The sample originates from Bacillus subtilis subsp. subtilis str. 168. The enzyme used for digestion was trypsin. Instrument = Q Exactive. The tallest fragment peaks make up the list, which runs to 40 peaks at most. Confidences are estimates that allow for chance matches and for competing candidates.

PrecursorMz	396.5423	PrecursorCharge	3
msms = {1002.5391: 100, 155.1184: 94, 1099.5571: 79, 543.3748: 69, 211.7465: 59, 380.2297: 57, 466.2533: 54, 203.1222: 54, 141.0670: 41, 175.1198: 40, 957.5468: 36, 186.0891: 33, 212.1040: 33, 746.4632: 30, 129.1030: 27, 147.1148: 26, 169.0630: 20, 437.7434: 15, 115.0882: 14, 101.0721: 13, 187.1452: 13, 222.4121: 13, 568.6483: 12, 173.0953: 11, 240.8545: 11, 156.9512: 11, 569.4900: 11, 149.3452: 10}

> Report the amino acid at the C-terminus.
It is arginine (R).

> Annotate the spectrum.
b2-NH3	169.06
y1	175.12
b2	186.09
y6^2+	380.23
y7^2+	437.74
y8^2+	466.25
y4	543.37
y9	1002.54
y10-NH3	1099.56

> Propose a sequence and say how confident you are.
ANAGDTDVLRR
Posterior probability: 99%

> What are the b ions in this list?
b2.